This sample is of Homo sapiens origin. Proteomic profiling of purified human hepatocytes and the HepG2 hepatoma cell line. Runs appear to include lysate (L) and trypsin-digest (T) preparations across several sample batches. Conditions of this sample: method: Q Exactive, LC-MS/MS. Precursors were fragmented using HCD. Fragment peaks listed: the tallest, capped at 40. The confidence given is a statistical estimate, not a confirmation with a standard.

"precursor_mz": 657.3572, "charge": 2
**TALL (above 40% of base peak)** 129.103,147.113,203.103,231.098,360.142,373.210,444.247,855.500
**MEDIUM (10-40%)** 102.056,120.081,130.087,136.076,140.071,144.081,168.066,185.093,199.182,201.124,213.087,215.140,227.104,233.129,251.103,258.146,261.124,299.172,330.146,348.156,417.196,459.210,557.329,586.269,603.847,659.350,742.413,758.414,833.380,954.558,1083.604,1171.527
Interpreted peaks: 102.056 (imm(E)); 129.103 (y1-H2O); 130.087 (y1-NH3); 147.113 (y1); 203.103 (a2); 213.087 (b2-H2O); 227.104 (int PE); 231.098 (b2); 258.146 (y2-H2O); 299.172 (int INA); 360.142 (b3); 373.210 (y3); 444.247 (y4); 459.210 (b4); 557.329 (y5); 742.413 (y7); 855.500 (y8); 954.558 (y9); 1083.604 (y10)
Candidate: TEEVINAIAPEK - confident, 99%
Modified residues: none | Chemical formula: C57H96N14O21 | Precursor error: +9.4 ppm | Matched intensity: 66% | Stretches of unproven order: T1-E2, N6-A7, P10-E11